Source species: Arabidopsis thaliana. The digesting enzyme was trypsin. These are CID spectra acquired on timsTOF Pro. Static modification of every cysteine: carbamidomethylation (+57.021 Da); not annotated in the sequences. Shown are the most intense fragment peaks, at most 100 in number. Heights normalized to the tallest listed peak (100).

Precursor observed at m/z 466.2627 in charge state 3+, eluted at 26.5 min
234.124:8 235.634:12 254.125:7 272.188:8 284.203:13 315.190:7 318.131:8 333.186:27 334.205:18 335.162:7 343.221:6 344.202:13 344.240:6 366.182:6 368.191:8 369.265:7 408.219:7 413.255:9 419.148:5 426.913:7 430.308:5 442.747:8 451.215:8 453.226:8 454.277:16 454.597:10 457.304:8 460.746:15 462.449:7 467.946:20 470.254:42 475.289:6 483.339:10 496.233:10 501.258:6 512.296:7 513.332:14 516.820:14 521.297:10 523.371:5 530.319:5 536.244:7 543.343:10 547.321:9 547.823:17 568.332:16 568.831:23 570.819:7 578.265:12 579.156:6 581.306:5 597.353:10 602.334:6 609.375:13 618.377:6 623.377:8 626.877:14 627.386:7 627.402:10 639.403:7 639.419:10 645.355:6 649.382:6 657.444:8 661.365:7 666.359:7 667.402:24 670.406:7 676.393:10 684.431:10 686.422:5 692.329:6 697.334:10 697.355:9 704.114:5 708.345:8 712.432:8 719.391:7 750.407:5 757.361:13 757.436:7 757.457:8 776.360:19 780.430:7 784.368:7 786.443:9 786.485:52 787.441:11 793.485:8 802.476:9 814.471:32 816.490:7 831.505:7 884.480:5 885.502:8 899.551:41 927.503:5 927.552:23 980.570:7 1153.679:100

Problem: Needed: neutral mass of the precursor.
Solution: Taking the proton mass 1.00728 off the m/z and then multiplying by 3 gives 1395.766 Da.

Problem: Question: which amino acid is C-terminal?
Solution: It is arginine (R).

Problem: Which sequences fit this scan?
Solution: GSVLRPGFIHGTR
Probability: 0.99

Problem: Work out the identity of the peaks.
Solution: 235.634 -> y4^2, 334.205 -> b7^2, 369.265 -> internal VLR, 442.747 -> y8^2, 453.226 -> y4-17, 470.254 -> y4, 568.332 -> y10-18^2, 568.831 -> y10-17^2, 626.877 -> y11^2, 639.403 -> a7, 649.382 -> b7-18, 667.402 -> b7, 787.441 -> y7, 814.471 -> b8, 884.480 -> y8, 927.552 -> b9, 1153.679 -> y10

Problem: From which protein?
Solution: NAD(P)-binding Rossmann-fold superfamily protein (At5g15910, Q949S7), residues 183 to 195 (shared; other genes: 4).

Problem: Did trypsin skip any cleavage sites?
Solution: No, none.

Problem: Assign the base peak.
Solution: m/z 1153.679 is assigned as y10, that is, the last 10 residues (LRPGFIHGTR), charge 1+.

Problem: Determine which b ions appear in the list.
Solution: b7, b8 and b9.